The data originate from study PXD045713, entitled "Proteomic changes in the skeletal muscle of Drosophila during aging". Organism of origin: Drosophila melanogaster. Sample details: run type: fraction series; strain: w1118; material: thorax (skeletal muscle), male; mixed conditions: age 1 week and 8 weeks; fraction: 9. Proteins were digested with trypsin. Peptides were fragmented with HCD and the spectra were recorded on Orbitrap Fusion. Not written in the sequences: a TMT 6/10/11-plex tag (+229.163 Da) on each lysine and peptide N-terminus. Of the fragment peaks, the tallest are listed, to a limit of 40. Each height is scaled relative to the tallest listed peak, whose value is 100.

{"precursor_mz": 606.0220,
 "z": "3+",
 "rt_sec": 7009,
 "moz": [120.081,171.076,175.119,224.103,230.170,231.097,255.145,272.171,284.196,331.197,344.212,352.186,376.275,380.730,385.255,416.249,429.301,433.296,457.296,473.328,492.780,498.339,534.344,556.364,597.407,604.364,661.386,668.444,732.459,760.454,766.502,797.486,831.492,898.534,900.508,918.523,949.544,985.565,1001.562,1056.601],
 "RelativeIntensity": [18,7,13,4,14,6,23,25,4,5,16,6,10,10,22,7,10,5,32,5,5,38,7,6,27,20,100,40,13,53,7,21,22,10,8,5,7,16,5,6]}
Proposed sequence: NIFGVASTEAVLLPR, probability 99%
Modifications: only the fixed ones
Molecular formula: C80[13C]4H139N20[15N]O23
Calculated monoisotopic mass: 1815.0457 Da
Precursor mass error: -0.9 ppm
Intensity explained: 86%
From protein: Zinc finger FYVE domain-containing protein 26 homolog (Sptz, Q9VGP1)
Location: 1725-1739
Taxon: Drosophila melanogaster
Observed mass: 1815.044 Da
Stretches of unproven order: none
Fragment annotation: 175.119 [y1 +R]; 272.171 [y2 +P]; 385.255 [y3 +L]; 498.339 [y4 +L]; 597.407 [y5 +V]; 668.444 [y6 +A]; 797.486 [y7 +E]; 898.534 [y8 +T]; 985.565 [y9 +S]; 1056.601 [y10 +A]; 344.212 [b1 +N]; 457.296 [b2 +I]; 604.364 [b3 +F]; 661.386 [b4 +G]; 760.454 [b5 +V]; 831.492 [b6 +A]; 918.523 [b7 +S]; 255.145 [y2-NH3]; 900.508 [b7-H2O]; 1001.562 [b8-H2O]; 429.301 [a2]; 732.459 [a5]; 231.097 [internal TE]; 284.196 [internal AVL]; 120.081 [immonium F]; 230.170 [whole tag]